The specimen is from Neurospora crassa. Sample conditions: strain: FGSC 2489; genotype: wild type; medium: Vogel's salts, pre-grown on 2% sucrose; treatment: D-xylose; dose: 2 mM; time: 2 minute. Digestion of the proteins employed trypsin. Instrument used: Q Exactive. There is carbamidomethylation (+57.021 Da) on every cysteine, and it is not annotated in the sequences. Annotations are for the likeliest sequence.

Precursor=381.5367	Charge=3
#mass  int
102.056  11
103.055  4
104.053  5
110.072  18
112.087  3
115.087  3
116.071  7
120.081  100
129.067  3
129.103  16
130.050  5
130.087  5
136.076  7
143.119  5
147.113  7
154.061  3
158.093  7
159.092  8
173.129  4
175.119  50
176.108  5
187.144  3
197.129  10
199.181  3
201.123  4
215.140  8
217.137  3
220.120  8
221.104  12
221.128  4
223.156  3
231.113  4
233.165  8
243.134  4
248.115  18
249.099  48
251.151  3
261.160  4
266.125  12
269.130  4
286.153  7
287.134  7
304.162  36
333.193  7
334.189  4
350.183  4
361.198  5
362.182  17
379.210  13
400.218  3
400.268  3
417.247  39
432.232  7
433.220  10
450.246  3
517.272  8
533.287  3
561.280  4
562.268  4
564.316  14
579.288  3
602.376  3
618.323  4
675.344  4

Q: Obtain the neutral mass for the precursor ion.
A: 1141.588 Da. Working: subtract the proton mass 1.00728 from the m/z, then multiply by 3.

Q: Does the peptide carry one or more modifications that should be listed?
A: No modification to report.

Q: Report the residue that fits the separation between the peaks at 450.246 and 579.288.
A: Taking the difference yields 129.042, in agreement with glutamate (E), residue mass 129.043.

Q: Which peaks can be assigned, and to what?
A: 120.081 [Imm-F], 175.119 [y1], 249.099 [b2-NH3], 417.247 [y3], 304.162 [y2], 248.115 [b2-H2O], 110.072 [Imm-H], 362.182 [b3-NH3], 564.316 [y4], 379.210 [b3], 266.125 [b2], 102.056 [Imm-E], 433.220 [b4-NH3], 233.165 [FL-CO internal], 215.140 [LE-CO internal], 287.134 [y2-NH3], 286.153 [y2-H2O], 158.093 [y1-NH3], 432.232 [b4-H2O], 361.198 [b3-H2O], 562.268 [b5-NH3], 675.344 [y5-H2O], 261.160 [FL internal], 243.134 [LE internal], 561.280 [b5-H2O], 450.246 [b4], 223.156 [HI-CO internal], 251.151 [HI internal], 112.087 [Imm-R-NH3], 400.218 [y3-NH3], 579.288 [b5]

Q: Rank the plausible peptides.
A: QHIAEFLER
How sure: very strong

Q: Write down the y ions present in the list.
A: y1, y2, y3 and y4.

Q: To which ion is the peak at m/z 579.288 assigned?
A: m/z 579.288: b5, the first 5 residues (QHIAE), charge 1+.

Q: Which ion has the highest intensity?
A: Assignment for m/z 120.081: Imm-F, i.e. the immonium ion of phenylalanine.

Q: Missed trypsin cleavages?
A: None were missed.